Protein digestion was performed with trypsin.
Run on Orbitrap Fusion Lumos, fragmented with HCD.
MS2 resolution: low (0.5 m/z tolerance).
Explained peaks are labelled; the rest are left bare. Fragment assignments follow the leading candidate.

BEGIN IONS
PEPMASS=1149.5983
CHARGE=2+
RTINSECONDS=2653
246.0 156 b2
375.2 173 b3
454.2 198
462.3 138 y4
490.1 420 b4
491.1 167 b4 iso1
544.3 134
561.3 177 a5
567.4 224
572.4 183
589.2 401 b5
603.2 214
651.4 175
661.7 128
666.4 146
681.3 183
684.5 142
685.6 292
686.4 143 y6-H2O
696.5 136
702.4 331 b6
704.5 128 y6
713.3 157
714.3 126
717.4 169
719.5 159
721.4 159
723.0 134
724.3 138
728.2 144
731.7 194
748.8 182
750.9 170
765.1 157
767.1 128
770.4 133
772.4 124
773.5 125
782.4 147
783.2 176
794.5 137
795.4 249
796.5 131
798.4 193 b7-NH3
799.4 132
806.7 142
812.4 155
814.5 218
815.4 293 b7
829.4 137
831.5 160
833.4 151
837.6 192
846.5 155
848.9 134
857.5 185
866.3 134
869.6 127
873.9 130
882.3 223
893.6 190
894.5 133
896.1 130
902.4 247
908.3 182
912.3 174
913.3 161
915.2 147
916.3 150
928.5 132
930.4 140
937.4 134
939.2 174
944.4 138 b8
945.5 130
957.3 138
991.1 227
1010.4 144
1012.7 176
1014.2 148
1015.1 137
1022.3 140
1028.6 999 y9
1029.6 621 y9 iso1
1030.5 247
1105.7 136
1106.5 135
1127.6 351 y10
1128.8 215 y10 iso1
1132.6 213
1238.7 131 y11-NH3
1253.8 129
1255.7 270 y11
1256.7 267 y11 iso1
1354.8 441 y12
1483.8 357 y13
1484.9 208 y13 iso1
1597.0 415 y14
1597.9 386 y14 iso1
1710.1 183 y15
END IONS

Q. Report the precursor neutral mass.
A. 2297.182 Da, obtained as 2 × (m/z − 1.00728).

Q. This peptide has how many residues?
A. Number of residues: 20.

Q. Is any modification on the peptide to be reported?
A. No reportable modification.

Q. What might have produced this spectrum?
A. NMEDVILEVQVPVQEIVESK
How sure: 0.99

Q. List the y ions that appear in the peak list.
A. y4, y6, y9, y10, y11, y12, y13, y14 and y15.

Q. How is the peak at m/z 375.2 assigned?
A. m/z 375.2 represents b3, namely the first 3 residues (NME), charge 1+.